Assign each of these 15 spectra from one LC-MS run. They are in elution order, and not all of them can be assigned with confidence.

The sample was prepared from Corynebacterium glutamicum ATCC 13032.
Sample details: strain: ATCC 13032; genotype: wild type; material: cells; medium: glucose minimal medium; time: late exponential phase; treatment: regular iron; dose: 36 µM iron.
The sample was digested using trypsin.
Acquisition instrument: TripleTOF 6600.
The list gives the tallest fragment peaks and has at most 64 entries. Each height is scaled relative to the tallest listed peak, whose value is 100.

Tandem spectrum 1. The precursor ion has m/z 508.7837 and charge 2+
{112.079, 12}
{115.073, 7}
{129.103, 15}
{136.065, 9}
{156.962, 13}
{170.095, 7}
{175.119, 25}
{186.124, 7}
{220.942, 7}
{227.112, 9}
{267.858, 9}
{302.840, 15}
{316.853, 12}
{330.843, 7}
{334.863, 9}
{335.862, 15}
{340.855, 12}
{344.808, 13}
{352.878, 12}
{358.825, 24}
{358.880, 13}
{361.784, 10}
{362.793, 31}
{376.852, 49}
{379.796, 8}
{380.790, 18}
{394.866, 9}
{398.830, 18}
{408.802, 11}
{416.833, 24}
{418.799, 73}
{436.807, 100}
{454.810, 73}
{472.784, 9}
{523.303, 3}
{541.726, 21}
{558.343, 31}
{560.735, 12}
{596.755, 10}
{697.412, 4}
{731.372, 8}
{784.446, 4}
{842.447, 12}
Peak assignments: -
Best match: none found
Neutral mass: 1015.553 Da

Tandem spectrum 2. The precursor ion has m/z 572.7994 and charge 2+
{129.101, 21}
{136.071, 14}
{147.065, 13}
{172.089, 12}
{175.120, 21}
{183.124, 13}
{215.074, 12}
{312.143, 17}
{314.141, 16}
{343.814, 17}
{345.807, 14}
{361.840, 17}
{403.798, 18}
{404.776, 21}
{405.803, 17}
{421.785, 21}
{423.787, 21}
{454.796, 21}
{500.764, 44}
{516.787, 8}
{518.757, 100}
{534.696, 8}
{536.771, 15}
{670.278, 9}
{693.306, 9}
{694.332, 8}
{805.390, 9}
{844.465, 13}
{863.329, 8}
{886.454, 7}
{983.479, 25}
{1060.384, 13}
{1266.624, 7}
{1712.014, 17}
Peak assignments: -
Best match: not identified
Neutral mass: 1143.584 Da

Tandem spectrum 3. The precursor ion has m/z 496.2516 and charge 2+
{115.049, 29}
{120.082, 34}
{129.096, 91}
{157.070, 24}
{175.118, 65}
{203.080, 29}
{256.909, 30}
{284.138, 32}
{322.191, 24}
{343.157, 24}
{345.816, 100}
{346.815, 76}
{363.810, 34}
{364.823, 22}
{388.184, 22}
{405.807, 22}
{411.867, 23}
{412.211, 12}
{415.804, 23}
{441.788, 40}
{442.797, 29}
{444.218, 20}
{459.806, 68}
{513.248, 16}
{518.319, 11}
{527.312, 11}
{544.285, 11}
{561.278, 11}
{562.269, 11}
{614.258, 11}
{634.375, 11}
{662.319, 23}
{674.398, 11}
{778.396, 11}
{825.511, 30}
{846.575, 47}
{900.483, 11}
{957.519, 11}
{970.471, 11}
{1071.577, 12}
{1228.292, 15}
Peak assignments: -
Best match: unidentified
Neutral mass: 990.489 Da

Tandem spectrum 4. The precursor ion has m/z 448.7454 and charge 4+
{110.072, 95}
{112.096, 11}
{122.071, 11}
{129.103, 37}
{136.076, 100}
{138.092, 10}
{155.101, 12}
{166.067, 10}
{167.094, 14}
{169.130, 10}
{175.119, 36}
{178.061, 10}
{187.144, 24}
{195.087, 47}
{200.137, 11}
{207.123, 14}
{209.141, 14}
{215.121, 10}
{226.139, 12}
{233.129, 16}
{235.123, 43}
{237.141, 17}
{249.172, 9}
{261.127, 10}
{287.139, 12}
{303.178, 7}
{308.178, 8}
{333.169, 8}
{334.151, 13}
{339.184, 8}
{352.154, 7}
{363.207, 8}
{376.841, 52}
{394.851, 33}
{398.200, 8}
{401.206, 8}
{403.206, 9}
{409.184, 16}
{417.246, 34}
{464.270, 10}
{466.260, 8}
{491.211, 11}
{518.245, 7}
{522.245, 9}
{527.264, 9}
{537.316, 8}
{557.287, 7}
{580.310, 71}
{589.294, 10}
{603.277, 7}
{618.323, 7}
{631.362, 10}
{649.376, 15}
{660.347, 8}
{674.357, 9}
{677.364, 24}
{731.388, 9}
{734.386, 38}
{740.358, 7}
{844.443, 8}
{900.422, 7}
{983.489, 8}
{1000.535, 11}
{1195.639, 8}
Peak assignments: -
Best match: unidentified
Neutral mass: 1790.952 Da

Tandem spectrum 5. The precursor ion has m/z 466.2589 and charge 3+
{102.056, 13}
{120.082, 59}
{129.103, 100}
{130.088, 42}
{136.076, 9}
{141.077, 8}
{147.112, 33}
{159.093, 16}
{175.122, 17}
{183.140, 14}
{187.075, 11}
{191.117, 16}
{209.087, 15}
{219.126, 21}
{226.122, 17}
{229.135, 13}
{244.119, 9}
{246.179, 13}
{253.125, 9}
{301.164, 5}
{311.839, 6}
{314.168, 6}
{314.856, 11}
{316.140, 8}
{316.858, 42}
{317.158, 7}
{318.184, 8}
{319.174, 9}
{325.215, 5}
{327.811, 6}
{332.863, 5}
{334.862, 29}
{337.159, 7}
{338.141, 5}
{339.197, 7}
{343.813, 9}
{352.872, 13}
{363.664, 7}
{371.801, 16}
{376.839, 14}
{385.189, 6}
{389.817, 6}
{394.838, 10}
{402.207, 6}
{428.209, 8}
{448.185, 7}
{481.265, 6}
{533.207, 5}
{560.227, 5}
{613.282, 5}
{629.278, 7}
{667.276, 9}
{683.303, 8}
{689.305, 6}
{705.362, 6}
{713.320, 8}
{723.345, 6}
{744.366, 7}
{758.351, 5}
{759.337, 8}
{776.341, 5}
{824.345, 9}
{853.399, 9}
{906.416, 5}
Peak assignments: -
Best match: unidentified
Neutral mass: 1395.755 Da

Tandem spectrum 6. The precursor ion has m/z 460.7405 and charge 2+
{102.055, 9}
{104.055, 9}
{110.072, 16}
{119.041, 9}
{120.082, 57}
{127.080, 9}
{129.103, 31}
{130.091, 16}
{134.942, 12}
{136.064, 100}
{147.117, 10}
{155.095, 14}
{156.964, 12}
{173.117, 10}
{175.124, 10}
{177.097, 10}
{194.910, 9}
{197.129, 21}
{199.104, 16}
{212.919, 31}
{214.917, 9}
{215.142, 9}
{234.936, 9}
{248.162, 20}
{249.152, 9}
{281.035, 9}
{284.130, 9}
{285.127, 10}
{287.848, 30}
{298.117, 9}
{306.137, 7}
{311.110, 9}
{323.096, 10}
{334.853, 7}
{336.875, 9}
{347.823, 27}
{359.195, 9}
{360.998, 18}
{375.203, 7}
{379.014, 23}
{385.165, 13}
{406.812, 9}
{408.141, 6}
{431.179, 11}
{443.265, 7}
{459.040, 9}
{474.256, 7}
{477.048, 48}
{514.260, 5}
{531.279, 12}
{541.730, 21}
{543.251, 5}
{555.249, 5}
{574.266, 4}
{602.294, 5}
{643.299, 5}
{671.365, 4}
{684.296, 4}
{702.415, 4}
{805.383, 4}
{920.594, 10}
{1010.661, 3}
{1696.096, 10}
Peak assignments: 248.162 (y2); 474.256 (y4); 531.279 (y5); 129.103 (y1-H2O); 359.195 (y3-H2O); 514.260 (y5-NH3); 102.055 (a1); 215.142 (a2); 120.082 (imm F)
Best match: ELFGPETK - 70%
Neutral mass: 919.466 Da

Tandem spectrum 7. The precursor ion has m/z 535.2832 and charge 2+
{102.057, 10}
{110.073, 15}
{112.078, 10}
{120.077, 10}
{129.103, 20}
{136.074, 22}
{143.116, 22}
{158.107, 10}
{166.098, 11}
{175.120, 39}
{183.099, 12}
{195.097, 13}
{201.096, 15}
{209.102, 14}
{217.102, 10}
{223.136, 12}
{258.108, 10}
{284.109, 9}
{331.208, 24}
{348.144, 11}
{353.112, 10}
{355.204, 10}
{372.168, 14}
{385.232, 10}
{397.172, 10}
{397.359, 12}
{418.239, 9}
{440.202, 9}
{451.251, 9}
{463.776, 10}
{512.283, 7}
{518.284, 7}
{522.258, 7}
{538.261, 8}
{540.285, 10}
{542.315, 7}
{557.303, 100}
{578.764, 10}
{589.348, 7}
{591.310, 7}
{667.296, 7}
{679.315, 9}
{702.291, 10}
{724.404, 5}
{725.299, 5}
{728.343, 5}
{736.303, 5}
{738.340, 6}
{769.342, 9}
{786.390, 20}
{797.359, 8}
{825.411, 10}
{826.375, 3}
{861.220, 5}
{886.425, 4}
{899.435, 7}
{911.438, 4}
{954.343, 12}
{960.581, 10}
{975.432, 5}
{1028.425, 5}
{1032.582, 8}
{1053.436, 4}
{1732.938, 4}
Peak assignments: 175.120 (y1); 331.208 (y3); 557.303 (y5); 786.390 (y7); 540.285 (y5-NH3); 769.342 (y7-NH3); 143.116 (a2)
Best match: GLLNDPEGVR - 45%
Neutral mass: 1068.552 Da

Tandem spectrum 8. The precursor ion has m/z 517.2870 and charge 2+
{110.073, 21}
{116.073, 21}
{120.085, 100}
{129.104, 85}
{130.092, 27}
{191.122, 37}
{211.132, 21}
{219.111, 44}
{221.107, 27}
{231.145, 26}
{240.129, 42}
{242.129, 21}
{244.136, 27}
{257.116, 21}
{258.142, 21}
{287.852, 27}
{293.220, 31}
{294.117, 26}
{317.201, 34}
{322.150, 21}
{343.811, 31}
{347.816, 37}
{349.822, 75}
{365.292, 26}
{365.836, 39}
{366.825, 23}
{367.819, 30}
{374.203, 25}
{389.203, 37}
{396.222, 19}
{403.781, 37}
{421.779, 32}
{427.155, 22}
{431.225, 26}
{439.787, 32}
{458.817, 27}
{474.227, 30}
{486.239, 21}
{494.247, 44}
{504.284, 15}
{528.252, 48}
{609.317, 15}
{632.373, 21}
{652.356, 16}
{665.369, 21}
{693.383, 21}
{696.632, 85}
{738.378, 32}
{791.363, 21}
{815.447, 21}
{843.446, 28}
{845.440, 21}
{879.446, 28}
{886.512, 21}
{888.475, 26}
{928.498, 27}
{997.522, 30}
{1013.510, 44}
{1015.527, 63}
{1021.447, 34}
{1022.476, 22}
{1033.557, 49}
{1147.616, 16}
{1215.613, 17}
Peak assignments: 815.447 (y8); 886.512 (y9); 219.111 (b2); 129.104 (y1-H2O)
Best match: FAGEQALGLK - 25%
Neutral mass: 1032.559 Da

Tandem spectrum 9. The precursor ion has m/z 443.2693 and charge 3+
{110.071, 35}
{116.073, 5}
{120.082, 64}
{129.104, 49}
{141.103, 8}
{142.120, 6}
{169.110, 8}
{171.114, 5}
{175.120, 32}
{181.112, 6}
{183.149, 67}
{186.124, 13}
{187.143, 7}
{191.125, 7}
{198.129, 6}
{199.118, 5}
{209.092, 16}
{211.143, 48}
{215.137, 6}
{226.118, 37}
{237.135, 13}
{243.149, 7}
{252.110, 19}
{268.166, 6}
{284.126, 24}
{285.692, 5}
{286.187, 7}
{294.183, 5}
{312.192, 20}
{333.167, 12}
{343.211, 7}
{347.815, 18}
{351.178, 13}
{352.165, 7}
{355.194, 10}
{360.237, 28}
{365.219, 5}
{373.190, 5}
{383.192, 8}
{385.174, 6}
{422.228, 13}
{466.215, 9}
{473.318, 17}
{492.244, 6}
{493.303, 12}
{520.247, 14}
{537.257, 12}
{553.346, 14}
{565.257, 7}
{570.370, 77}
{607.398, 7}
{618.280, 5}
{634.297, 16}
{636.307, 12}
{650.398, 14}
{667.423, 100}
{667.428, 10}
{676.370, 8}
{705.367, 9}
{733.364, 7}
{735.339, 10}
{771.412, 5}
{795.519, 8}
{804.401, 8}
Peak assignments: -
Best match: unknown
Neutral mass: 1326.786 Da

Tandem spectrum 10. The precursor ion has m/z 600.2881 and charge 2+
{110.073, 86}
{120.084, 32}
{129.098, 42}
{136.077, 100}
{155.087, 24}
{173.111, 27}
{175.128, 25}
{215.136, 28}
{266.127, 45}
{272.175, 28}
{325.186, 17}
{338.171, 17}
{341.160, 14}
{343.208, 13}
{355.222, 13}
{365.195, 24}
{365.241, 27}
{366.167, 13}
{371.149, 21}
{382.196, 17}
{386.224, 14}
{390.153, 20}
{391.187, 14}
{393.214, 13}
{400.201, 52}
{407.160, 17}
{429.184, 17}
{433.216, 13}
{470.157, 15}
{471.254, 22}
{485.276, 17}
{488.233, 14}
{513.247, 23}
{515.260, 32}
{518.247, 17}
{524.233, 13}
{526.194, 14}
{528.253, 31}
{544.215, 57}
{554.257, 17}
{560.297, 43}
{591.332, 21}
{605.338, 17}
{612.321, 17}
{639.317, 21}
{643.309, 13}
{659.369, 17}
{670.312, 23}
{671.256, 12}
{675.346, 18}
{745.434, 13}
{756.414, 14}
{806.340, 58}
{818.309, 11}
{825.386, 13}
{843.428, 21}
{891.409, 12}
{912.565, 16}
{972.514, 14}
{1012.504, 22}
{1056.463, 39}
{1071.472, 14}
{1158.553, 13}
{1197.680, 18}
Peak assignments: -
Best match: unidentified
Neutral mass: 1198.562 Da

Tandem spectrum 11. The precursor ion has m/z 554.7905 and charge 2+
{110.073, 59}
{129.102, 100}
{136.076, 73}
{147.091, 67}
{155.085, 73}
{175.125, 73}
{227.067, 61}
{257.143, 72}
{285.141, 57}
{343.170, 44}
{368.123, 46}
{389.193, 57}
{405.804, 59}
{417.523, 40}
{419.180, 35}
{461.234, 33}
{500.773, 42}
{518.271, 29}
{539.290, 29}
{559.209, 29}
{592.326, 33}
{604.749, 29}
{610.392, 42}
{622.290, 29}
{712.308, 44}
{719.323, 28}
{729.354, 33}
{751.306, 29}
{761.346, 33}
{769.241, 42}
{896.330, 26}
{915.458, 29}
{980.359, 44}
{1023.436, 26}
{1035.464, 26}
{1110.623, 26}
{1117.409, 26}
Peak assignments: -
Best match: no peptide assigned
Neutral mass: 1107.566 Da

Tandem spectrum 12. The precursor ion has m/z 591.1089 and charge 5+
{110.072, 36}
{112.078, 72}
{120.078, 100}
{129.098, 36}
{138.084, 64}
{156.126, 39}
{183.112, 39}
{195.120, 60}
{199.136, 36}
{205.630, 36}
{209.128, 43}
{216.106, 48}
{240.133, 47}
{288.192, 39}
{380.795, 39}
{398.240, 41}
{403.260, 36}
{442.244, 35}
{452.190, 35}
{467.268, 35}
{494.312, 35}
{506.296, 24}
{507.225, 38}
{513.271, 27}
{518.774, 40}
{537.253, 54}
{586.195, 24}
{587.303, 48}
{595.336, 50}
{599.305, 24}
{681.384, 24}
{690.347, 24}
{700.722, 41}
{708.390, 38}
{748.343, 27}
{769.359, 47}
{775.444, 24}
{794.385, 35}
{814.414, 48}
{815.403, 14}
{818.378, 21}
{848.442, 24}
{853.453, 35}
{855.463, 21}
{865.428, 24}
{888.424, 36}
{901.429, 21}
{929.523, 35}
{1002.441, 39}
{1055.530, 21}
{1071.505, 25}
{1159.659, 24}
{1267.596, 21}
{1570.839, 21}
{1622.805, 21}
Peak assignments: -
Best match: no reliable match
Neutral mass: 2950.508 Da

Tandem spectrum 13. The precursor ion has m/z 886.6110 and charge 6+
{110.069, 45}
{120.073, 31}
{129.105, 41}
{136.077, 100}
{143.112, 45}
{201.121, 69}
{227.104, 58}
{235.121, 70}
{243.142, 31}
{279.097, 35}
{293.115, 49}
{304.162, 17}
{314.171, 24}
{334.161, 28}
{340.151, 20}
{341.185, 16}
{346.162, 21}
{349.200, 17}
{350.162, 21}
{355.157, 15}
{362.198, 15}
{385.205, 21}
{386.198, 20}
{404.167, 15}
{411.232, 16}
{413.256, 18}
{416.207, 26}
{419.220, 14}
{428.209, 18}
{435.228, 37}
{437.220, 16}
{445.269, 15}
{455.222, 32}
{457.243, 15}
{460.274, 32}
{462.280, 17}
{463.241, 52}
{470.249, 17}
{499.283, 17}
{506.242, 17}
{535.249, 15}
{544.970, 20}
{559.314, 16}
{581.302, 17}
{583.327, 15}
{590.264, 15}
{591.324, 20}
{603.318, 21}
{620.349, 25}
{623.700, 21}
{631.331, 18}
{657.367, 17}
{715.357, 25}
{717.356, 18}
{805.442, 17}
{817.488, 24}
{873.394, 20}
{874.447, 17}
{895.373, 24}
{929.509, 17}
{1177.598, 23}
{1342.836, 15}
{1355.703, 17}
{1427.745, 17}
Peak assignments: -
Best match: no confident match
Neutral mass: 5313.622 Da

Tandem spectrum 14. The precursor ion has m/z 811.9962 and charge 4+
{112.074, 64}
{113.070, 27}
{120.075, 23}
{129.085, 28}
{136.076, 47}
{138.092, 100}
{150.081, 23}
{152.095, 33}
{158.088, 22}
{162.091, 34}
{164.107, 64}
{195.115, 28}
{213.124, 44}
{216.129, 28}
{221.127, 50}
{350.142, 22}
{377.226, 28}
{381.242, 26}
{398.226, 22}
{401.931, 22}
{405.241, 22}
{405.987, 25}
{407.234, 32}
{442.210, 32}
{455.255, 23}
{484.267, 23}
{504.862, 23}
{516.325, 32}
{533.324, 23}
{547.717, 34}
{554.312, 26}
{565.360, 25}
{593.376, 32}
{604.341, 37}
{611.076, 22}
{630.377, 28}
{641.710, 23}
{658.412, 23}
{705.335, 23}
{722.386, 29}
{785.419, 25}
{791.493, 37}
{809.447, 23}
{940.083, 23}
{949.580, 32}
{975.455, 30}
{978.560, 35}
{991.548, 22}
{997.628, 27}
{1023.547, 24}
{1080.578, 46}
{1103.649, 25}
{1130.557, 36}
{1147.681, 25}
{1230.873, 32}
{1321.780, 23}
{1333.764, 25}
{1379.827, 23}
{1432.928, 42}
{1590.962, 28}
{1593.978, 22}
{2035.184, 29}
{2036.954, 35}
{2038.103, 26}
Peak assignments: -
Best match: no reliable match
Neutral mass: 3243.956 Da

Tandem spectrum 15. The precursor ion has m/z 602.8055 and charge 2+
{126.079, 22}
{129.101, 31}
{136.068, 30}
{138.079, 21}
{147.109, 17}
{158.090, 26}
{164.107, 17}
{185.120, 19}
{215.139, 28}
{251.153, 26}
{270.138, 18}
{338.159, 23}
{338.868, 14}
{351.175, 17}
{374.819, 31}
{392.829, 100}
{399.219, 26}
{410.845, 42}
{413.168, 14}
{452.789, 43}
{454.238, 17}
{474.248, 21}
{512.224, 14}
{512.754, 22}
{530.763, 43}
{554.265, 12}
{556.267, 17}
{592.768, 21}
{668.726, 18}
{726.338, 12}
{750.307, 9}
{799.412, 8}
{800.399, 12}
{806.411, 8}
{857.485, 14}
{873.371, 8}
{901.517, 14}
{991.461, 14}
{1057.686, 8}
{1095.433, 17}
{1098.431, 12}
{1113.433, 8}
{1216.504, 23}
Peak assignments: -
Best match: none found
Neutral mass: 1203.596 Da